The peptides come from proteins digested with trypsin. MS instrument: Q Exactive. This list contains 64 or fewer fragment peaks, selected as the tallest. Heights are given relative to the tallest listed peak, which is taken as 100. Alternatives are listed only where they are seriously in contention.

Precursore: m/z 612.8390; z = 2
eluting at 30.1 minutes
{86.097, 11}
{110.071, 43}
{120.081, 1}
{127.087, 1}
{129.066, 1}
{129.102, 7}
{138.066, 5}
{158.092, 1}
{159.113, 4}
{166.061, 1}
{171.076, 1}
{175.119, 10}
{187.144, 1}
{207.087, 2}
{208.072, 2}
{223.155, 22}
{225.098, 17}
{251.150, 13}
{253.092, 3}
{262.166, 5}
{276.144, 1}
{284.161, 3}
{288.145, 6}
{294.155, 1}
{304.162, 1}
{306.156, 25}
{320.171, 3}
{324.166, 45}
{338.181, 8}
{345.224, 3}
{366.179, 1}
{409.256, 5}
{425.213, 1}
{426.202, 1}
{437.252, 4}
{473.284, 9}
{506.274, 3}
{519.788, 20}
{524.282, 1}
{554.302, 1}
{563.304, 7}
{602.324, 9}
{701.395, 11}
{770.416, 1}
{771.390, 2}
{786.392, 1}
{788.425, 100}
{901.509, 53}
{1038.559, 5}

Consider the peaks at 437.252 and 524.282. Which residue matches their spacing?
The two peaks differ by 87.030; this matches serine (S), residue mass 87.032.

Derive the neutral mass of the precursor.
1223.663 Da, the result of (m/z minus 1.00728) times 2.

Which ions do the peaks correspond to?
86.10 (imm L/I), 110.07 (imm H), 158.09 (y1-NH3), 159.11 (a2), 175.12 (y1), 207.09 (int SH-H2O), 223.16 (int HI-CO), 225.10 (int SH), 251.15 (int HI), 306.16 (b3-H2O), 320.17 (int SHI-H2O), 324.17 (b3), 338.18 (int SHI), 345.22 (y3), 409.26 (a4), 425.21 (int SHIS), 437.25 (b4), 473.28 (y4), 506.27 (b5-H2O), 519.79 (y9²⁺), 524.28 (b5), 554.30 (y10-H2O²⁺), 563.30 (y10²⁺), 602.32 (y5), 701.40 (y6), 770.42 (y7-H2O), 788.43 (y7), 901.51 (y8), 1038.56 (y9)

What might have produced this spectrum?
VSHISVEQGIR, 0.99

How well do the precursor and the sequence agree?
Theoretical m/z = 612.8384, thus error = +1.0 ppm.

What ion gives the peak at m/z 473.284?
It is y4 at m/z 473.284: the last 4 residues (QGIR), charge 1+.

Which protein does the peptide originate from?
Galectin (DPMN_126556, A0A9D4JVP8), residues 127 to 137 (other genes whose proteins hold it: 1).